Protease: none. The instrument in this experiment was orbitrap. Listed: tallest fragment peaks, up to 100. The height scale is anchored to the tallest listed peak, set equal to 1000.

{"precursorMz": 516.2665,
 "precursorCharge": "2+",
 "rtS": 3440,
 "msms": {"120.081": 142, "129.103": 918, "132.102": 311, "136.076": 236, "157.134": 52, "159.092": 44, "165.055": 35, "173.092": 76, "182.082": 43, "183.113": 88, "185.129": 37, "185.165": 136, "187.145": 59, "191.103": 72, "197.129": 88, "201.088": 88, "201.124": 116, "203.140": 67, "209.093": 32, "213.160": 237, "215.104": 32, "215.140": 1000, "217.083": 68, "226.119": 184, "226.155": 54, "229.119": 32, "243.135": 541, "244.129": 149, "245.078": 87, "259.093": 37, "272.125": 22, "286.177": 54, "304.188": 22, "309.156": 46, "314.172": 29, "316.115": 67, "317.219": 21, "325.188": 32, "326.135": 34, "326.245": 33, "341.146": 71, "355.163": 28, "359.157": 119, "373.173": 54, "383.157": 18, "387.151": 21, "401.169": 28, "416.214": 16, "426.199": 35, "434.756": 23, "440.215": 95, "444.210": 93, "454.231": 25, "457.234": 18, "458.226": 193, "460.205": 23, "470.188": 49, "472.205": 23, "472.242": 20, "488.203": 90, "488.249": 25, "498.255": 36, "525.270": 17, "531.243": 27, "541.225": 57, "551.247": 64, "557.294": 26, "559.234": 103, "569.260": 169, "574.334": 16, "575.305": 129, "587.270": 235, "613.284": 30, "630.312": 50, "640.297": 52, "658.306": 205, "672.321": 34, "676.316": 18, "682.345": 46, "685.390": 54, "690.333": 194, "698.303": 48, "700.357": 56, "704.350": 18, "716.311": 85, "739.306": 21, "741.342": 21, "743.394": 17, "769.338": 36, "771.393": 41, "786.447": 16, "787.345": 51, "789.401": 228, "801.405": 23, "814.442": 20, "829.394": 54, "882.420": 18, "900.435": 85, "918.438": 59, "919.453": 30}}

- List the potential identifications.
  LEVDKDEAL (confidence 99%)

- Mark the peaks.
  y1: 132.102
y2: 203.140
y5: 575.305
y6: 690.333
y7: 789.401
y8: 918.438
b2: 243.135
b4: 457.234
b6: 700.357
b7: 829.394
b8: 900.435
y2-18: 185.129
y3-18: 314.172
y5-18: 557.294
y6-18: 672.321
y7-18: 771.393
b6-18: 682.345
b8-18: 882.420
a2: 215.140
a7: 801.405
internal DEA: 316.115
internal KDE-18: 355.163
internal DKD: 359.157
internal KDE: 373.173
internal KDEA: 444.210
internal VDKD: 458.226
internal EVDK: 472.242
internal DKDE: 488.203

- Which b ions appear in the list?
  b2, b4, b6, b7 and b8.

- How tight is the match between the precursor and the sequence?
  Calculated m/z: 516.2664; error: +0.2 ppm.

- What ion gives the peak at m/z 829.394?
  At m/z 829.394 the ion is b7, which denotes the first 7 residues (LEVDKDE), charge 1+.